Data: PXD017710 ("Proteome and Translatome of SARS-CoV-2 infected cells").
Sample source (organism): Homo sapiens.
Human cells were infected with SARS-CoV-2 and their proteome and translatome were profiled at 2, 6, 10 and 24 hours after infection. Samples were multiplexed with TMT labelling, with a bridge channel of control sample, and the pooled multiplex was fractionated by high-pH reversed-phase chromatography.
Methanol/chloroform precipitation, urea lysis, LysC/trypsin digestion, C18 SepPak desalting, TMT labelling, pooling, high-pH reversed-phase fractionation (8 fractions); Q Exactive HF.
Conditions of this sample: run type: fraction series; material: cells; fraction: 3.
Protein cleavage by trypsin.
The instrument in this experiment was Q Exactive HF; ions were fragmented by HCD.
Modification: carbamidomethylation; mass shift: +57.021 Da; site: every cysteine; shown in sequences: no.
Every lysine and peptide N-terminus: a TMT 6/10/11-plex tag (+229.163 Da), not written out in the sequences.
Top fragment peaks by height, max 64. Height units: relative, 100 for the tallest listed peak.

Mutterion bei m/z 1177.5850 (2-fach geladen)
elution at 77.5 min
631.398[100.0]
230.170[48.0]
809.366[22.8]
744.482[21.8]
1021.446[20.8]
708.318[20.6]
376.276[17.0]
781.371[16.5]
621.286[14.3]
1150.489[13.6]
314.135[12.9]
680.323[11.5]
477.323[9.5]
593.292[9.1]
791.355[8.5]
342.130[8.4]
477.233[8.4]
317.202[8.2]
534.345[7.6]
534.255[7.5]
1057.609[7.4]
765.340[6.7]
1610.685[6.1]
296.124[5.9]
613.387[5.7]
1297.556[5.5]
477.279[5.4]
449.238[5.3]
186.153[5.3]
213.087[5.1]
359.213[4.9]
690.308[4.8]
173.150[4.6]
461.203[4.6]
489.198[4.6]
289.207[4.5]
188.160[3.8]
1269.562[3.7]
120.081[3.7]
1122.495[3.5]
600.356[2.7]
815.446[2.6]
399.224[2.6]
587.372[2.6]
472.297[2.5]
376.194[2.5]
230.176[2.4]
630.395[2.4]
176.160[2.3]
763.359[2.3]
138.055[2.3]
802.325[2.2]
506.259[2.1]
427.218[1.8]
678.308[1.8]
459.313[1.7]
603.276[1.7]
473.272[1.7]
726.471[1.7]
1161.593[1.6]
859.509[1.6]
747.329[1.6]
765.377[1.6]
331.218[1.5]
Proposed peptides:
1) SCGSSTPDEFPTDIPGTK [99%]
Formula: C95[13C]8H162N22[15N]2O36S
Monoisotopic mass: 2353.1513 Da
Mass error: +1.7 ppm
Matched intensity: 87%
Bond coverage: 15 of 17
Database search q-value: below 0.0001
Organism: Homo sapiens
Observed mass: 2353.155 Da
Stretches of unproven order: P7-D8, P11-T12
Fragment ions: 120.081 -> imm. F, 213.087 -> PD internal, 230.170 -> intact tag, 289.207 -> a1, 296.124 -> TPD-H2O internal, 314.135 -> TPD internal, 317.202 -> b1, 342.130 -> PDE internal, 376.276 -> y1, 427.218 -> PTDI internal, 449.238 -> a2, 459.313 -> y2-H2O, 461.203 -> FPTD internal, 477.233 -> b2, 477.323 -> y2, 489.198 -> PDEF internal, 506.259 -> a3, 534.255 -> b3, 534.345 -> y3, 593.292 -> a4, 603.276 -> b4-H2O, 613.387 -> y4-H2O, 621.286 -> b4, 631.398 -> y4, 680.323 -> a5, 690.308 -> b5-H2O, 708.318 -> b5, 726.471 -> y5-H2O, 744.482 -> y5, 781.371 -> a6, 791.355 -> b6-H2O, 809.366 -> b6, 859.509 -> y6, 1021.446 -> b8, 1057.609 -> y8, 1122.495 -> a9, 1150.489 -> b9, 1269.562 -> a10, 1297.556 -> b10, 1610.685 -> b13